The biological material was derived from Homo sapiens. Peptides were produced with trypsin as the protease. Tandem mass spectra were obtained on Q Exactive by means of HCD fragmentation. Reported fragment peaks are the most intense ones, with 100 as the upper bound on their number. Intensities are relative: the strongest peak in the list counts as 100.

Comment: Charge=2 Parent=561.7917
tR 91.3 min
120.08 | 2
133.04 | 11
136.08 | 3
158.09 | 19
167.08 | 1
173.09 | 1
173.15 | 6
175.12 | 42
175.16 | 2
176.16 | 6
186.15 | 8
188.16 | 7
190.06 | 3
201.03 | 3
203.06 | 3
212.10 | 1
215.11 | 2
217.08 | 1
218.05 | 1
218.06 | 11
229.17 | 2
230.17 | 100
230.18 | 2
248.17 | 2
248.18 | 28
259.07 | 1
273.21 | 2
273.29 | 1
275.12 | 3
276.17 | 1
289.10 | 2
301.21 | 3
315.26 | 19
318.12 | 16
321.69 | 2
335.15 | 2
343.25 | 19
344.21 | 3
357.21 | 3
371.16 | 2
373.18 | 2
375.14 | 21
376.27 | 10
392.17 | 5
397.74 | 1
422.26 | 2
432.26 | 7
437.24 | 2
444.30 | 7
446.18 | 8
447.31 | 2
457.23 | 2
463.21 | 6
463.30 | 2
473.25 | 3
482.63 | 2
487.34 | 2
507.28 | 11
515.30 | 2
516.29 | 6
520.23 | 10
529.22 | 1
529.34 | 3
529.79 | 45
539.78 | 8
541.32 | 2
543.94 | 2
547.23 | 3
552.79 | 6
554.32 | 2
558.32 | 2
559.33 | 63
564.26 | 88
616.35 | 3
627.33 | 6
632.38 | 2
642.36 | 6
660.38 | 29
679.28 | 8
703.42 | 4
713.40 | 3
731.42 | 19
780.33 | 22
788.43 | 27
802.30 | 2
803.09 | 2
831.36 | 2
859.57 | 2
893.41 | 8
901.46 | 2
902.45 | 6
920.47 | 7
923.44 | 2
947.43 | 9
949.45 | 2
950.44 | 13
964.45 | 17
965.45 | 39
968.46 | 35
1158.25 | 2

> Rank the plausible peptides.
[TMT6plex]-LTDTAGC[Carbamidomethyl]R
Estimated confidence: 99%

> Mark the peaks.
230.17 = whole tag, 564.26 = y5, 559.33 = b3, 175.12 = y1, 660.38 = b4, 788.43 = b6, 780.33 = y7, 375.14 = y3-NH3, 343.25 = b1, 158.09 = y1-NH3, 731.42 = b5, 315.26 = a1, 318.12 = y2-NH3, 218.06 = int GC[Carbamidomethyl], 133.04 = immonium C(cam), 679.28 = y6, 446.18 = y4-NH3, 444.30 = b2, 642.36 = b4-H2O, 463.21 = y4, 552.79 = precursor-H2O++, 392.17 = y3, 703.42 = a5, 713.40 = b5-H2O, 547.23 = y5-NH3, 190.06 = int GC[Carbamidomethyl]-CO, 632.38 = a4, 541.32 = b3-H2O, 289.10 = int AGC[Carbamidomethyl], 335.15 = y2, 217.08 = int TD, 173.09 = int TA